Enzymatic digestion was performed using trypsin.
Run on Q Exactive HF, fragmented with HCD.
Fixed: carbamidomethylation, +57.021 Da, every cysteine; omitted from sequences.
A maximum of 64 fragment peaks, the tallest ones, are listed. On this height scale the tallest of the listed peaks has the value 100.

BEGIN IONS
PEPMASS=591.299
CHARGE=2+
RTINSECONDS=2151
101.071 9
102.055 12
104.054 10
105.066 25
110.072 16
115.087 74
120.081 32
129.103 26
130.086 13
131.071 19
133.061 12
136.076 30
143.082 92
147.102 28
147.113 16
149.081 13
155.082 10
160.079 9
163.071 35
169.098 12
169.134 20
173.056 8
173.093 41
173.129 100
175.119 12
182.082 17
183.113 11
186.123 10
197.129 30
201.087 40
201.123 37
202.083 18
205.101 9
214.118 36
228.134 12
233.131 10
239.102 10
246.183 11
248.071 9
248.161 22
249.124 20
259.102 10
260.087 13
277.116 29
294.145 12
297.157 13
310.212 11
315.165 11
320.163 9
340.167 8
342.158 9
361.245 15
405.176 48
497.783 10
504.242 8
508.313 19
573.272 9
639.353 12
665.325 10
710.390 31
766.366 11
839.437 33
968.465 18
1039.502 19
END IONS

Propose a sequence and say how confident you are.
AAAEEAMFLTK (prob. 99%)

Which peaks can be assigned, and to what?
147.113 y1, 248.161 y2, 361.245 y3, 508.313 y4, 639.353 y5, 710.390 y6, 839.437 y7, 143.082 b2, 214.118 b3, 129.103 y1-H2O, 130.086 y1-NH3, 115.087 a2, 186.123 a3, 102.055 E immonium, 104.054 M immonium, 120.081 F immonium

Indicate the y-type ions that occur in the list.
y1, y2, y3, y4, y5, y6 and y7.

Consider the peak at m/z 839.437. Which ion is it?
The peak at m/z 839.437 is assigned to y7, which represents the last 7 residues (EAMFLTK), charge 1+.